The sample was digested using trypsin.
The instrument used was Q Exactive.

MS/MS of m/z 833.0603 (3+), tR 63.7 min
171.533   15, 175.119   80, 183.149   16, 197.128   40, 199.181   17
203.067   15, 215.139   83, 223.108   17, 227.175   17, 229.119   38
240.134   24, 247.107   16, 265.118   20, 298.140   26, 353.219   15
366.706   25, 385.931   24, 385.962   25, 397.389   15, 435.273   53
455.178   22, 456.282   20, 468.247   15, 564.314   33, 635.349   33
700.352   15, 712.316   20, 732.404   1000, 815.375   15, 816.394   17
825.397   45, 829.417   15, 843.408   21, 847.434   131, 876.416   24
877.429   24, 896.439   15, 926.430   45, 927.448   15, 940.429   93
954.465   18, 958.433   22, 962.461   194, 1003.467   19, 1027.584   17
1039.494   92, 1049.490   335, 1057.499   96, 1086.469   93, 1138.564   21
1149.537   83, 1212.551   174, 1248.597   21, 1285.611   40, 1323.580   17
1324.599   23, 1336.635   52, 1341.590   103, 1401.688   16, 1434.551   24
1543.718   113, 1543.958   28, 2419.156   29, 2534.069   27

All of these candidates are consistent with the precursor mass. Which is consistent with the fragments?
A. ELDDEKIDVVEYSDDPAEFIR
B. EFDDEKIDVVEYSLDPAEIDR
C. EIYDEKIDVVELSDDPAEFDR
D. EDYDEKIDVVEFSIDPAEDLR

Choice A (ELDDEKIDVVEYSDDPAEFIR). b and y ions matched to peaks: 15 for A, 3 for B, 1 for C and 3 for D.

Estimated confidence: very high
Explained peaks: y1 = 175.119 | y3 = 435.273 | y4 = 564.314 | y5 = 635.349 | y6 = 732.404 | y6++ = 366.706 | y7 = 847.434 | y8 = 962.461 | y9 = 1049.490 | y10 = 1212.551 | y11 = 1341.590 | b7 = 843.408 | b8 = 958.433 | b9 = 1057.499 | b11 = 1285.611 | y7-H2O = 829.417 | y11-H2O = 1323.580 | b4-H2O = 455.178 | b6-H2O = 712.316 | b7-H2O = 825.397 | b8-H2O = 940.429 | b9-H2O = 1039.494 | b10-H2O = 1138.564 | a2 = 215.139 | int(SD) = 203.067 | int(LD) = 229.119 | int(PAE) = 298.140 | int(KIDV) = 456.282